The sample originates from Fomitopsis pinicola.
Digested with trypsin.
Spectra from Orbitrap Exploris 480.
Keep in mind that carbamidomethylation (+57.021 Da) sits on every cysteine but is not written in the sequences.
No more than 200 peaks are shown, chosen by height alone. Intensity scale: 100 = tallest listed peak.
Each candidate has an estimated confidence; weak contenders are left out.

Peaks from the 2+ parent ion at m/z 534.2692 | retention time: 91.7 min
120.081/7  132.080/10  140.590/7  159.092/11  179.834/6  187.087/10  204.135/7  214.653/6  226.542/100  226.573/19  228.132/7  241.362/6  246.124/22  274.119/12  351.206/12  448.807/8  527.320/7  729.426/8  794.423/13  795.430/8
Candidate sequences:
- SWWGSLFGK 0.90
Modifications: none | Elemental formula: C53H70N12O12 | Monoisotopic mass: 1066.5236 Da | Error: +0.2 ppm | Neutral mass: 1066.524 Da
Explained peaks: [(120.08, "Imm-F"), (159.09, "Imm-W"), (204.14, "y2"), (246.12, "a2"), (274.12, "b2"), (351.21, "y3"), (794.42, "y7"), (795.43, "y7 13C")]